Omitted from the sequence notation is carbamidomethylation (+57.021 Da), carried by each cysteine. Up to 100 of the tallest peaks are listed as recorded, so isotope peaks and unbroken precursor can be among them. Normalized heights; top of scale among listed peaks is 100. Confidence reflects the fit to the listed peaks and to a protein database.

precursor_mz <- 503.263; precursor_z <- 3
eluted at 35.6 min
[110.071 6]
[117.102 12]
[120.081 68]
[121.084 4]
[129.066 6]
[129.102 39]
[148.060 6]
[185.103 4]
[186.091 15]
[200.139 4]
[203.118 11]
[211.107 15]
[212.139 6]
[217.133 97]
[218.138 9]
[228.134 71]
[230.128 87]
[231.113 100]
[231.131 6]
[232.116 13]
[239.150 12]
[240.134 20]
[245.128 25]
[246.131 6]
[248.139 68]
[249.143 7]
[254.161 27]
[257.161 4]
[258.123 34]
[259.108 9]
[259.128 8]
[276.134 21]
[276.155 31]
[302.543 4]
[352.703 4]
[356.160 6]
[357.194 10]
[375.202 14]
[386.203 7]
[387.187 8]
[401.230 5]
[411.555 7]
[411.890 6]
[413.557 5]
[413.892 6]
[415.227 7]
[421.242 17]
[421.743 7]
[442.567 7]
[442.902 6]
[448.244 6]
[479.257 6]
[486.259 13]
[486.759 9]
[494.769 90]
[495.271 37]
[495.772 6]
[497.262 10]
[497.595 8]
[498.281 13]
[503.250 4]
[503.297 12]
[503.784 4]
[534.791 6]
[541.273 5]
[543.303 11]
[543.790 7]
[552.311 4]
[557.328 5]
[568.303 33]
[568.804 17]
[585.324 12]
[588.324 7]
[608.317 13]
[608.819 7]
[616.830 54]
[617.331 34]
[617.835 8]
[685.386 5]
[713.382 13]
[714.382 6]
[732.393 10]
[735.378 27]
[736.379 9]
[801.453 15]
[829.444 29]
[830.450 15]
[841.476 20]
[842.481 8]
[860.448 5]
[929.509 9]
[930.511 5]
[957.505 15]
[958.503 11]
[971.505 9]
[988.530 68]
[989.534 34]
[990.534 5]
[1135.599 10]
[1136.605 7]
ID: QFPFPRPPHQKE
How sure: 0.99
Also possible: n/a
Calculated mass: 1506.7732 Da
Bonds covered: 7 of 11
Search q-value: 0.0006
Cleavage: one end was not made by the enzyme
Order not fixed by the main ion series: Q1-F2, P5-R6, H9-Q10
Fragment assignments: 217.133 int FP-CO, 494.769 y8²⁺, 120.081 imm(F), 988.530 y8, 248.139 a2, 495.271 y8²⁺ iso1, 989.534 y8 iso1, 258.123 b2-H2O, 568.303 y9²⁺, 276.155 y2, 735.378 y6, 254.161 int PR, 245.128 int FP, 276.134 b2, 568.804 y9²⁺ iso1, 486.259 y8-NH3²⁺, 498.281 int PFPR, 713.382 int PRPPHQ, 585.324 int PRPPH, 497.262 precursor-H2O³⁺, 1135.599 y9, 259.108 b2-NH3, 218.138 int FP-CO iso1, 486.759 y8-NH3²⁺ iso1, 971.505 y8-NH3, 736.379 y6 iso1, 497.595 precursor-H2O³⁺ iso1, 259.128 b2-H2O iso1, 387.187 y3-NH3, 386.203 y3-H2O, 249.143 a2 iso1, 588.324 int PPHQK, 411.555 y10³⁺, 543.790 b9-H2O²⁺, 1136.605 y9 iso1, 495.772 y8²⁺ iso2, 148.060 y1, 356.160 b3-NH3, 714.382 int PRPPHQ iso1, 110.071 imm(H), 411.890 y10³⁺ iso1, 246.131 int FP iso1, 990.534 y8 iso2, 401.230 int FPR, 541.273 y4, 257.161 int QK, 121.084 imm(F) iso1

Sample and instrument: Experimental condition: organism: Glycine max; material: soybean protein isolate; extract: alkaline extraction, acid precipitation, soluble at pH 7.2, ultrafiltration 3 kDa. The sample was digested using trypsin. Fragmentation: HCD; instrument: Orbitrap Exploris 480.